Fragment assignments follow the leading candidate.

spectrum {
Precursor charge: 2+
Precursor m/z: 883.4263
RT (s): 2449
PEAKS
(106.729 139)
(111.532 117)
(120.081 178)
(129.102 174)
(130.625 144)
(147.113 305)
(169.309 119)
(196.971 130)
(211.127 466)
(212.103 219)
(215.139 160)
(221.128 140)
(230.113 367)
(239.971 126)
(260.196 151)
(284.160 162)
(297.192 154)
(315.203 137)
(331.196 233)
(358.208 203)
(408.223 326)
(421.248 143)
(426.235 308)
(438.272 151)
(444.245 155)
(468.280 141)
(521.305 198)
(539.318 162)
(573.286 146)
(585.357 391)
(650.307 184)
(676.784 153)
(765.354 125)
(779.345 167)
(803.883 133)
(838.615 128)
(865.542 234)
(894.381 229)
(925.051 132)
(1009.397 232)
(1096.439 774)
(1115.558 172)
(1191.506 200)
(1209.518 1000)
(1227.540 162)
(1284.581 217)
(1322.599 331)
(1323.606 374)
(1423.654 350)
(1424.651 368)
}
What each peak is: 129.10 y1-H2O+; 147.11 y1+; 212.10 b3-H2O+; 215.14 IT internal; 230.11 b3+; 426.24 b5-H2O+; 444.25 b5+; 539.32 b6-H2O+; 650.31 y7+; 779.35 y8+; 803.88 y16-NH3++; 894.38 y9+; 1009.40 y10+; 1096.44 y11+; 1191.51 y12-H2O+; 1209.52 y12+; 1322.60 y13+; 1323.61 y13+ iso1; 1423.65 y14+; 1424.65 y14+ iso1
Sequences that fit:
- AASITILSDDEGSGSQSK - 99%
Mass error: +0.2 ppm | Share of listed intensity explained: 53% | Bond coverage: 10 of 17 | Source protein: phenylalanine 4-monooxygenase (LOC116292256, A0A6P8HG63)

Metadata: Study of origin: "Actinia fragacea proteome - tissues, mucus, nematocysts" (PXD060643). This sample is of Actinia fragacea origin. Sample conditions: material: nematocysts; extract: SDT buffer protein extract, trypsin digest. The peptides result from digestion with trypsin. The experiment used Q Exactive HF as its mass spectrometer.